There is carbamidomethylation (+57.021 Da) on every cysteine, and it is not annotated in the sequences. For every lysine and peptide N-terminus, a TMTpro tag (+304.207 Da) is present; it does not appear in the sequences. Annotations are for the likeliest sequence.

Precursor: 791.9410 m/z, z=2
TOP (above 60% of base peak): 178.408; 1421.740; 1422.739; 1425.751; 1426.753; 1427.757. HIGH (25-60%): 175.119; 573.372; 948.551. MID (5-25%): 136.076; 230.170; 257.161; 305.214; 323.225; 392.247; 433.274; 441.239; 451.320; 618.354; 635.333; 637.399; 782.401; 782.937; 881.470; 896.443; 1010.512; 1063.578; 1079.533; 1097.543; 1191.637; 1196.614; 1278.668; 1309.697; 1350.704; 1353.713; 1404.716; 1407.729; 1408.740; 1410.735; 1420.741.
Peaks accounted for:
ion	m/z
y1	175.119
y2-NH3	257.161
intact tag	305.214
b1	392.247
y5	573.372
b3	635.333
b4	782.401
precursor-H2O^2+	782.937
b5	881.470
y8	948.551
b6	1010.512
y9	1063.578
b7-H2O	1079.533
b7	1097.543
y10	1191.637
b8	1196.614
b9	1309.697
Potential peptides:
1) SQDFVESVLVR [99%]
PTMs: only the fixed ones
Theoretical neutral mass: 1581.8687 Da
Precursor error: -0.8 ppm
Matched intensity: 28%
Source protein: Target of Myb1 membrane trafficking protein (TOM1, O60784)
Location: 91-101
Measured neutral mass: 1581.867 Da

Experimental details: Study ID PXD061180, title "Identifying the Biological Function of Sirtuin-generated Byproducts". The sample analysed here came from Homo sapiens. Recorded for this sample: strain: HCT116; material: cell lysate; extract: soluble fraction after 48-58 °C heat gradient; multiplexed treatments: water control, O-acetyl-ADP-ribose, ADP-ribose, nicotinamide, NAD, AMP (1 mM each). The digest was prepared with trypsin. Run on Orbitrap Fusion Lumos, fragmented with HCD.